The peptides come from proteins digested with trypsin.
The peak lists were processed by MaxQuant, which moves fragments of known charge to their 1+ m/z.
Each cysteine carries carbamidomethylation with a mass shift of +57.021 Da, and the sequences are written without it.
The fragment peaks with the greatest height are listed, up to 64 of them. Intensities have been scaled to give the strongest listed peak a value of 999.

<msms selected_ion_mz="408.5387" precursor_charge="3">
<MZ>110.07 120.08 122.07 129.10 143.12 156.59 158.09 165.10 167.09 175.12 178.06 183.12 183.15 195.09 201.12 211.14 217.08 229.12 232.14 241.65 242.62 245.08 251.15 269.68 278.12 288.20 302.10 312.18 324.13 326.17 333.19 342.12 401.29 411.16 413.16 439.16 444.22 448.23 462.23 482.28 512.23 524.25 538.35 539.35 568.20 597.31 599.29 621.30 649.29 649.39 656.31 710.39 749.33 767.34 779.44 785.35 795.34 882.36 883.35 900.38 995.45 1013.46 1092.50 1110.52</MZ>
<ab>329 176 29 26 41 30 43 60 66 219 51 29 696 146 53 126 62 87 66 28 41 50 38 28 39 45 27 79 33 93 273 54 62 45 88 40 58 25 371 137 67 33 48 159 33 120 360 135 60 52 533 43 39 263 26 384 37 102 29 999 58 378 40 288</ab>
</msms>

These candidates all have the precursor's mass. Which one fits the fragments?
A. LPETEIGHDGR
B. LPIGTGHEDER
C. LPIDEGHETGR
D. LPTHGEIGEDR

LPIDEGHETGR, labeled C. Matched b and y ions stand at 6 for A, 5 for B, 11 for C and 4 for D.

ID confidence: 0.99
Peak identities:
900.38 → y8
183.15 → a2
656.31 → y6
785.35 → y7
1013.46 → y9
462.23 → y4
599.29 → y5
110.07 → imm H
1110.52 → y10
333.19 → y3
767.34 → y7-18
175.12 → y1
195.09 → internal GH
211.14 → b2
882.36 → y8-18
326.17 → internal PID
229.12 → internal ID
167.09 → internal GH-28
232.14 → y2
217.08 → internal DE-28
649.29 → internal PIDEGH
444.22 → y4-18
995.45 → y9-18
201.12 → internal ID-28
245.08 → internal DE
158.09 → y1-17
439.16 → internal DEGH
1092.50 → y10-18
324.13 → internal EGH
883.35 → y8-17
302.10 → internal DEG